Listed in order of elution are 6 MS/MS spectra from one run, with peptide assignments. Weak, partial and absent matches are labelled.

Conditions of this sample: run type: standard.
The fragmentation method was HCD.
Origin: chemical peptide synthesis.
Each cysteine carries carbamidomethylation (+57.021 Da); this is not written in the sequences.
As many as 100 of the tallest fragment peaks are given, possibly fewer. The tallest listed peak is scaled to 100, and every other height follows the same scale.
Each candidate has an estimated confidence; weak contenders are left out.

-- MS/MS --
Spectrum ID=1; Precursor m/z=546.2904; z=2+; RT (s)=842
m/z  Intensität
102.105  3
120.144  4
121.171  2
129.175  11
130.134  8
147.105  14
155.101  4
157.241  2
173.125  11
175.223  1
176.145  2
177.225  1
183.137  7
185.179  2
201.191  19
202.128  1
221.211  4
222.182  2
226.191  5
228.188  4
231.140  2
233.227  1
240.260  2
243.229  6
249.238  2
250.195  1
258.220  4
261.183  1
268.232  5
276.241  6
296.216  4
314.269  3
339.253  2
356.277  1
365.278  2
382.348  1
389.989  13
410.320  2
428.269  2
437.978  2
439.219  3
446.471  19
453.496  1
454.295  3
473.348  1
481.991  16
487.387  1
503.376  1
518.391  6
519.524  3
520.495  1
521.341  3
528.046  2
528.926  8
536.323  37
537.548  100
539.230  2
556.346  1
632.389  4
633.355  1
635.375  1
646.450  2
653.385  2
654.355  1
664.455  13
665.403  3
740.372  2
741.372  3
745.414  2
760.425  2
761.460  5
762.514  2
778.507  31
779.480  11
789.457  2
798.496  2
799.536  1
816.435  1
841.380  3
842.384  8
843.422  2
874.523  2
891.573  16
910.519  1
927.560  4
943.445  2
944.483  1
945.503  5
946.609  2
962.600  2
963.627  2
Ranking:
  EAINKPYEK - probable
Marked peaks:
mz,ion
439.219,y3
816.435,b7
945.503,y8-NH3

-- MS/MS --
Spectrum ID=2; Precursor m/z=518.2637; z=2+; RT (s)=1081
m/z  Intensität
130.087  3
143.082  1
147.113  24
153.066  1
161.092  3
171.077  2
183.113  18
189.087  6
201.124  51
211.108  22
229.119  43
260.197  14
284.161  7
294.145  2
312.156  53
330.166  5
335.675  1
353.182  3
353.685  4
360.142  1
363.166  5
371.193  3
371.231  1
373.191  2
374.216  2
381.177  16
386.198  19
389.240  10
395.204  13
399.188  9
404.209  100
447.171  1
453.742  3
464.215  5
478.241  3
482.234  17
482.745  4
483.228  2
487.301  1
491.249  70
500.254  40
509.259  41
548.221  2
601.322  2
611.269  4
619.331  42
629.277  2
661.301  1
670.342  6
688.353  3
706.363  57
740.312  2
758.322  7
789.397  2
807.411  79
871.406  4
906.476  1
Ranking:
  EVTSTEEIK - secure
Marked peaks:
mz,ion
130.087,y1-NH3
147.113,y1
161.092,internal-TS-CO
171.077,internal-TS-H2O
189.087,internal-TS
201.124,a2
211.108,b2-H2O
229.119,b2
260.197,y2
312.156,b3-H2O
330.166,b3
353.685,y6²⁺
360.142,internal-TEE
371.231,y3-H2O
389.240,y3
395.204,y7-H2O²⁺
399.188,b4-H2O
404.209,y7²⁺
447.171,internal-STEE
453.742,y8²⁺
509.259,prec-H2O²⁺
601.322,y5-H2O
619.331,y5
629.277,b6-H2O
688.353,y6-H2O
706.363,y6
758.322,b7-H2O
789.397,y7-H2O
807.411,y7
871.406,b8-H2O
906.476,y8

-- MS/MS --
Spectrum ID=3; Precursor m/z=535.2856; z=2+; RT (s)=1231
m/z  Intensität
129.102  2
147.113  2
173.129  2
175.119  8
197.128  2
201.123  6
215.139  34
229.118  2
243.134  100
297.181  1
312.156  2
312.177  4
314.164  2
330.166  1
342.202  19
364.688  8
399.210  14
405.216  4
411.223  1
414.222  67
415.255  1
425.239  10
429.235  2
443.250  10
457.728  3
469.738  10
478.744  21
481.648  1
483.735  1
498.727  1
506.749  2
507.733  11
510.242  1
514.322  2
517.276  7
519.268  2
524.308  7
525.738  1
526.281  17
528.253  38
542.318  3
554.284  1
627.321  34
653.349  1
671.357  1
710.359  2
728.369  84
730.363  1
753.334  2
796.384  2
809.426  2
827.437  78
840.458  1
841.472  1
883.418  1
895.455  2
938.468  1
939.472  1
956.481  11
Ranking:
  LEVTVESHR - secure
Marked peaks:
mz,ion
173.129,internal-VT-CO
175.119,y1
201.123,internal-VT
215.139,a2
229.118,internal-EV
243.134,b2
312.156,internal-EVT-H2O
312.177,y2
314.164,y5²⁺
330.166,internal-EVT
342.202,b3
364.688,y6²⁺
399.210,y3
405.216,y7-H2O²⁺
414.222,y7²⁺
415.255,a4
425.239,b4-H2O
429.235,internal-EVTV
443.250,b4
469.738,y8-H2O²⁺
478.744,y8²⁺
510.242,y4-H2O
514.322,a5
524.308,b5-H2O
526.281,prec-H2O²⁺
528.253,y4
542.318,b5
627.321,y5
653.349,b6-H2O
671.357,b6
710.359,y6-H2O
728.369,y6
809.426,y7-H2O
827.437,y7
895.455,b8
938.468,y8-H2O
939.472,y8-H2O M+1
956.481,y8

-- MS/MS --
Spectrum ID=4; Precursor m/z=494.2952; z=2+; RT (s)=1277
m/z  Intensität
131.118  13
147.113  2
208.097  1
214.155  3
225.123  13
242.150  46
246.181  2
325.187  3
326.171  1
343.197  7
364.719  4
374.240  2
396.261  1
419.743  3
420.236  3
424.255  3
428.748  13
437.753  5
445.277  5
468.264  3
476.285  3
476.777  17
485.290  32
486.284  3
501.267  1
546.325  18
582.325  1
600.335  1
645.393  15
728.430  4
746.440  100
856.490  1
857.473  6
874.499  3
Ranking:
  LQTVTAQVK - secure
Marked peaks:
mz,ion
147.113,y1
214.155,a2
225.123,b2-NH3
242.150,b2
246.181,y2
325.187,b3-H2O
326.171,b3-NH3
343.197,b3
364.719,y7-H2O²⁺
374.240,y3
424.255,b4-H2O
428.748,y8-H2O²⁺
437.753,y8²⁺
445.277,y4
485.290,prec-H2O²⁺
546.325,y5
645.393,y6
728.430,y7-H2O
746.440,y7
856.490,y8-H2O
857.473,y8-NH3
874.499,y8

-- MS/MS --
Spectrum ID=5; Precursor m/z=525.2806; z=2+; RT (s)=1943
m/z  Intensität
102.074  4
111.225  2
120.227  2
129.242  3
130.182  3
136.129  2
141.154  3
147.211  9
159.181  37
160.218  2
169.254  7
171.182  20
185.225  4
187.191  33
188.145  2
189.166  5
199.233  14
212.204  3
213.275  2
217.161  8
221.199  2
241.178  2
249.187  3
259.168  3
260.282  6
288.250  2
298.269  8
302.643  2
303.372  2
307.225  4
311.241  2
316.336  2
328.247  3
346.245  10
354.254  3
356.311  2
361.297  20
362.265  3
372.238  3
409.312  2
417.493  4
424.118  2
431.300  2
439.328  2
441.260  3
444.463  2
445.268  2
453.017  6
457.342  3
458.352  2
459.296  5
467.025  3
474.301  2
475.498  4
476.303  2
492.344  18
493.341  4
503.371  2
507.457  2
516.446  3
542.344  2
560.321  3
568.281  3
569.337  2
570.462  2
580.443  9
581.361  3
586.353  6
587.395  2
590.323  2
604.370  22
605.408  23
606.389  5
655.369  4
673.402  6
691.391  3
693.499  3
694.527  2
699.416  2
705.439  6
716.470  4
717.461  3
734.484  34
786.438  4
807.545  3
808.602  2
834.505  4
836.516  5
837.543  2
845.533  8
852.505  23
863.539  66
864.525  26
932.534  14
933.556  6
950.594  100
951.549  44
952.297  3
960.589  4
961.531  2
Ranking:
  VSEELMTIK - uncertain
Marked peaks: no assignments

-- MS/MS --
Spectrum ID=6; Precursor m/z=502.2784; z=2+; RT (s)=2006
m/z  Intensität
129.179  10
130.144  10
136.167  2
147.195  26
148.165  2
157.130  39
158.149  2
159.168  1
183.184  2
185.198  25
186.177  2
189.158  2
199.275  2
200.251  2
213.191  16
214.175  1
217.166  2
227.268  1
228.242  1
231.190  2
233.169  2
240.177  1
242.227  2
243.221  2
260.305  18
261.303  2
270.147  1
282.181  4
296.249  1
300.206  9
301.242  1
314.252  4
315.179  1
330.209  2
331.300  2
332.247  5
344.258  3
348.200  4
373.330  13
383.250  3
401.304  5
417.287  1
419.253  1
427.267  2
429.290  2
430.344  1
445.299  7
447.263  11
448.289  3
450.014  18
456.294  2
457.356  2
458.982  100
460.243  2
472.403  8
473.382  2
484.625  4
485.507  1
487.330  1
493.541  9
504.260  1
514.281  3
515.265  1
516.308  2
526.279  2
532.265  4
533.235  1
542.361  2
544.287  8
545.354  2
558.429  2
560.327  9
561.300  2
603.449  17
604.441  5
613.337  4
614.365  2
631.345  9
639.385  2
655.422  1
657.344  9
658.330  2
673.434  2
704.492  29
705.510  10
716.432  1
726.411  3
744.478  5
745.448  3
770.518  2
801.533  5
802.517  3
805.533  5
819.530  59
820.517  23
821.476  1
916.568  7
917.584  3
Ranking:
  SPDTMVIIK - uncertain
Marked peaks: no assignments